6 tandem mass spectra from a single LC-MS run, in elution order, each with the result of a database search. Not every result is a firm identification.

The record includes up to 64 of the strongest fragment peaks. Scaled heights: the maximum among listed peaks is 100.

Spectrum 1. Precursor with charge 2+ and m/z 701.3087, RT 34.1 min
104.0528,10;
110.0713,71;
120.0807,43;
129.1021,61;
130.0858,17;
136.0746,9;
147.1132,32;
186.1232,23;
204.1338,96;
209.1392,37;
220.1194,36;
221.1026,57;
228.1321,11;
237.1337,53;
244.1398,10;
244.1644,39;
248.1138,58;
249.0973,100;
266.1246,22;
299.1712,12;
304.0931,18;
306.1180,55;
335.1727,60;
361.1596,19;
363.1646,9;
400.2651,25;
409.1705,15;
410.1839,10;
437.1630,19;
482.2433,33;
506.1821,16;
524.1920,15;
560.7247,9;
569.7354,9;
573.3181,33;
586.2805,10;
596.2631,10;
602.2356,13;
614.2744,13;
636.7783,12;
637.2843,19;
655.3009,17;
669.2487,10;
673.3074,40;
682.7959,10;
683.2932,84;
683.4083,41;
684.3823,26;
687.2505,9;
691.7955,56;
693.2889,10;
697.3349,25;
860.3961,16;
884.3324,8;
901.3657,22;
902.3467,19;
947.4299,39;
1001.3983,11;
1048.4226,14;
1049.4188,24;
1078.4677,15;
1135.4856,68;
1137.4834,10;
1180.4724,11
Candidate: QHGMSYSQFMGK with an M+1 precursor, probability 99%
PTMs: none; Cleavages seen: 10 of 11; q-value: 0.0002
Marked peaks:
147.1132	y1
204.1338	y2
335.1727	y3
482.2433	y4
697.3349	y6
860.3961	y7
947.4299	y8
1078.4677	y9
1135.4856	y10
636.7783	y11^2+
266.1246	b2
129.1021	y1-H2O
130.0858	y1-NH3
186.1232	y2-H2O
248.1138	b2-H2O
249.0973	b2-NH3
306.1180	b3-NH3
437.1630	b4-NH3
524.1920	b5-NH3
687.2505	b6-NH3
901.3657	b8-H2O
902.3467	b8-NH3
1048.4226	b9-H2O
1049.4188	b9-NH3
691.7955	parent-H2O^2+
363.1646	SQF internal
104.0528	M immonium
110.0713	H immonium
120.0807	F immonium
136.0746	Y immonium
637.2843	y11^2+ M+1

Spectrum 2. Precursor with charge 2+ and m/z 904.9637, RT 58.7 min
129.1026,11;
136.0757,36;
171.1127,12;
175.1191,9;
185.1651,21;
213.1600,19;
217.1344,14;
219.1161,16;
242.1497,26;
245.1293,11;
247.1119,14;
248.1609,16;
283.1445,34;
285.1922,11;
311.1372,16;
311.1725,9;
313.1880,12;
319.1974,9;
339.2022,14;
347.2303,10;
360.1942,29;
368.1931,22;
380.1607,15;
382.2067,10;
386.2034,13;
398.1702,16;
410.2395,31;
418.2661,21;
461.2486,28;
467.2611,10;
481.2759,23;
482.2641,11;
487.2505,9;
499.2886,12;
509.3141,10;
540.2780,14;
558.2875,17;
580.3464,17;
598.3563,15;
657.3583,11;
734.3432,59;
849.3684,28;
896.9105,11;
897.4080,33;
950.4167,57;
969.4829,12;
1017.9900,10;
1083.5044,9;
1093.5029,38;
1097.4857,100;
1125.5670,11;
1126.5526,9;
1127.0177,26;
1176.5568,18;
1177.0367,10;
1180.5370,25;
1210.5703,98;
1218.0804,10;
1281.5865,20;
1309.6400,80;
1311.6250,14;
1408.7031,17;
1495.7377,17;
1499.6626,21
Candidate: IGAASVVLFTDGTDQASR with an M+1 precursor, probability 85%; else IGAASVVIFTDGTDQASR with an M+1 precursor, probability 15%
These differ only by I and L, which have the same mass.
PTMs: none; Cleavages seen: 12 of 17
Marked peaks for the leading candidate:
175.1191	y1
461.2486	y4
734.3432	y7
849.3684	y8
950.4167	y9
1097.4857	y10
1210.5703	y11
1309.6400	y12
1408.7031	y13
1495.7377	y14
171.1127	b2
242.1497	b3
313.1880	b4
499.2886	b6
598.3563	b7
382.2067	b5-H2O
481.2759	b6-H2O
580.3464	b7-H2O
285.1922	a4
185.1651	VL-CO internal
213.1600	VL internal

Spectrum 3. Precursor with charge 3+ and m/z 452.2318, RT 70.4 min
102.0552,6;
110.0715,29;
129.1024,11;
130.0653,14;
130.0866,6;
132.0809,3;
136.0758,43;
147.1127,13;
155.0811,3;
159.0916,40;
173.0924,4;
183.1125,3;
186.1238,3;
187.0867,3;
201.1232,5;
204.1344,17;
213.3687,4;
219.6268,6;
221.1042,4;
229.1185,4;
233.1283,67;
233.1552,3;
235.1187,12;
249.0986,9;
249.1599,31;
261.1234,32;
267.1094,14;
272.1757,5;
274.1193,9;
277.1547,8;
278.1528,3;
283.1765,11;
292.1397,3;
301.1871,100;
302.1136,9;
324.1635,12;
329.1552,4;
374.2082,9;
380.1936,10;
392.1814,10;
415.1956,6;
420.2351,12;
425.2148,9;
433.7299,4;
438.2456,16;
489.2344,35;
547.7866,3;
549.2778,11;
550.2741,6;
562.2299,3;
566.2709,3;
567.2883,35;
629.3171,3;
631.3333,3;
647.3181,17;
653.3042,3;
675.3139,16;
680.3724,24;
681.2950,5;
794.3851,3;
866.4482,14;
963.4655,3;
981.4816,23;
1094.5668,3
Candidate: PYLDWIEHPGK, probability 99%
PTMs: none; Cleavages seen: 10 of 10; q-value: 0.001
Marked peaks:
147.1127	y1
204.1344	y2
301.1871	y3
438.2456	y4
219.6268	y4^2+
567.2883	y5
680.3724	y6
866.4482	y7
433.7299	y7^2+
981.4816	y8
1094.5668	y9
547.7866	y9^2+
629.3171	y10^2+
261.1234	b2
374.2082	b3
489.2344	b4
675.3139	b5
129.1024	y1-H2O
130.0866	y1-NH3
186.1238	y2-H2O
283.1765	y3-H2O
420.2351	y4-H2O
549.2778	y5-H2O
425.2148	y7-NH3^2+
963.4655	y8-H2O
233.1283	a2
647.3181	a5
155.0811	PG internal
201.1232	LD-CO internal
229.1185	LD internal
235.1187	HP internal
249.0986	EH-H2O internal
249.1599	YL-CO internal
267.1094	EH internal
274.1193	DW-CO internal
277.1547	YL internal
292.1397	HPG internal
302.1136	DW internal
380.1936	IEH internal
392.1814	YLD internal
415.1956	LDW internal
566.2709	WIEH internal
102.0552	E immonium
110.0715	H immonium
136.0758	Y immonium
159.0916	W immonium

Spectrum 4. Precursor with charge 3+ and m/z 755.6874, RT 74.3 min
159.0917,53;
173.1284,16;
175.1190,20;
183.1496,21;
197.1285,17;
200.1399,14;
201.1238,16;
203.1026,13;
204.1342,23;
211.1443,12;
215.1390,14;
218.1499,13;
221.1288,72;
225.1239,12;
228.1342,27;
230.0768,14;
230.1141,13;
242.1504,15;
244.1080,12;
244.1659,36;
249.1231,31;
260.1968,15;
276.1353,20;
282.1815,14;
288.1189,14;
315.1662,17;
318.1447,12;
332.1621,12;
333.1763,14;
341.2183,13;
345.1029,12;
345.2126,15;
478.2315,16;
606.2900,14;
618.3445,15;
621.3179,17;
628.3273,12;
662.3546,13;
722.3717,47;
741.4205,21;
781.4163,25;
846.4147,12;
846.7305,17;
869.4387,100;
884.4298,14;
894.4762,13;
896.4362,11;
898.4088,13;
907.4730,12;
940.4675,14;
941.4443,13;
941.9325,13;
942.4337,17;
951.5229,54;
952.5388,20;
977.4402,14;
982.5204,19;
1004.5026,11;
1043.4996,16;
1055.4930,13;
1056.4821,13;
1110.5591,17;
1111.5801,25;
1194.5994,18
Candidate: TTFQQQGM[+15.9949]DNNIFTEFTPK with an M+2 precursor, probability 95%
PTMs: oxidation on M8; Cleavages seen: 9 of 18; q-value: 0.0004
Marked peaks:
244.1659	y2
345.2126	y3
621.3179	y5
722.3717	y6
869.4387	y7
982.5204	y8
203.1026	b2
478.2315	b4
606.2900	b5
332.1621	b3-H2O

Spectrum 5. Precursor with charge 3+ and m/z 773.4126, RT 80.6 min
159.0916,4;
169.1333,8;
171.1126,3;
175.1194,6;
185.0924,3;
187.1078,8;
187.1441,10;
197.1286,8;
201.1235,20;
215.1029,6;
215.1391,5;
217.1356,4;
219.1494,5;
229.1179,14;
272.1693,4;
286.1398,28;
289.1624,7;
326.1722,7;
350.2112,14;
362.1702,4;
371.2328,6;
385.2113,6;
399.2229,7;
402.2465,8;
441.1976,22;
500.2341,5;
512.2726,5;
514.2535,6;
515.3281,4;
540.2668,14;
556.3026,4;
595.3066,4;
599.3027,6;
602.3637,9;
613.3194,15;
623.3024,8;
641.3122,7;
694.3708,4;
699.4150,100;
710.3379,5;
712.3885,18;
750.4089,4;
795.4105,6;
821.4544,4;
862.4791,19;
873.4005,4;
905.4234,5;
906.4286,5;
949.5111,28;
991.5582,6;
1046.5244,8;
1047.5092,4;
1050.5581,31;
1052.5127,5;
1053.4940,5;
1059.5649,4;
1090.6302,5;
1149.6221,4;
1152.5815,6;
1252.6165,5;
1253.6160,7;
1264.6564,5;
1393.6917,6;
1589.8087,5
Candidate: DLGIDVIPVEDVTSYPSILGGR with an M+3 precursor, probability 99%
PTMs: none; Cleavages seen: 18 of 21; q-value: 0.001
Marked peaks:
175.1194	y1
289.1624	y3
402.2465	y4
515.3281	y5
602.3637	y6
699.4150	y7
350.2112	y7^2+
862.4791	y8
949.5111	y9
1050.5581	y10
1149.6221	y11
1264.6564	y12
1393.6917	y13
1589.8087	y15
795.4105	y15^2+
229.1179	b2
286.1398	b3
399.2229	b4
514.2535	b5
613.3194	b6
595.3066	b6-H2O
201.1235	a2
169.1333	PV-CO internal
171.1126	LG internal
185.0924	PS internal
187.1078	DV-CO internal
197.1286	PV internal
215.1029	DV internal
326.1722	PVE internal
385.2113	GIDV internal
441.1976	PVED internal
540.2668	PVEDV internal
641.3122	PVEDVT internal

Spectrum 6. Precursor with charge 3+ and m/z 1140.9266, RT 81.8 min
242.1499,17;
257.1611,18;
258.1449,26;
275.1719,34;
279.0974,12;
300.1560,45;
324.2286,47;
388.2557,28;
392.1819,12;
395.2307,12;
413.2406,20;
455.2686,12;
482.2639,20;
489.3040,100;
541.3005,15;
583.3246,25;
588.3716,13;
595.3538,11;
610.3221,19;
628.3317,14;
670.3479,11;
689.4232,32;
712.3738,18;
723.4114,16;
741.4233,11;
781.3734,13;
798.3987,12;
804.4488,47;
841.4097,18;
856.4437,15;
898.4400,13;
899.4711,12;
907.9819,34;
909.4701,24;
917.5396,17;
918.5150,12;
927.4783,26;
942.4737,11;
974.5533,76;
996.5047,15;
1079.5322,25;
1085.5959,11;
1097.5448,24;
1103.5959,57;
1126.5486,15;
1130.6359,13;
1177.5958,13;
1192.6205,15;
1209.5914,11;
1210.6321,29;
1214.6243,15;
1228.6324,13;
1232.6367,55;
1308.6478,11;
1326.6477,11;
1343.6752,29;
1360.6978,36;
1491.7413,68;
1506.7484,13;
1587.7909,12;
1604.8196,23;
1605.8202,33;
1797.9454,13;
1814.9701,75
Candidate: EAVIQSIDASTIYDVPLLMQEEGLDTVTLQK with an M+1 precursor, probability 70%; else EAVIQSIDASTIYDVPILMQEEGLDTVTLQK with an M+1 precursor, probability 30%
These differ only by I and L, which have the same mass.
Marked peaks for the leading candidate:
275.1719	y2
388.2557	y3
489.3040	y4
588.3716	y5
689.4232	y6
804.4488	y7
917.5396	y8
974.5533	y9
1103.5959	y10
1232.6367	y11
1360.6978	y12
1491.7413	y13
1604.8196	y14
1814.9701	y16
907.9819	y16^2+
300.1560	b3
413.2406	b4
541.3005	b5
628.3317	b6
741.4233	b7
856.4437	b8
927.4783	b9
1228.6324	b12
1506.7484	b14
1605.8202	b15
257.1611	y2-H2O
258.1449	y2-NH3
1085.5959	y10-H2O
1214.6243	y11-H2O
1343.6752	y12-NH3
899.4711	y16-NH3^2+
395.2307	b4-H2O
610.3221	b6-H2O
723.4114	b7-H2O
909.4701	b9-H2O
996.5047	b10-H2O
1097.5448	b11-H2O
1210.6321	b12-H2O
1587.7909	b15-H2O
1797.9454	b17-H2O
242.1499	IQ internal
279.0974	YD internal
324.2286	PLL internal
392.1819	IYD internal
455.2686	PLLM internal
583.3246	PLLMQ internal
712.3738	PLLMQE internal

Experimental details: Derived from Maribacter sp. MAR_2009_72. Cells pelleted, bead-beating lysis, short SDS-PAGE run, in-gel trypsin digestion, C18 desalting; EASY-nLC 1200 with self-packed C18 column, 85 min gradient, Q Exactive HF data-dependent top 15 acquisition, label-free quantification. The sample: strain: MAR_2009_72 (DSM 29384); material: cells; medium: HaHa_100V with 0.3 g/L casamino acids; treatment: galactose; dose: 2 g/L; time: harvest at OD600 0.25. Enzyme used for proteolysis: trypsin. Run on Q Exactive HF, fragmented with HCD.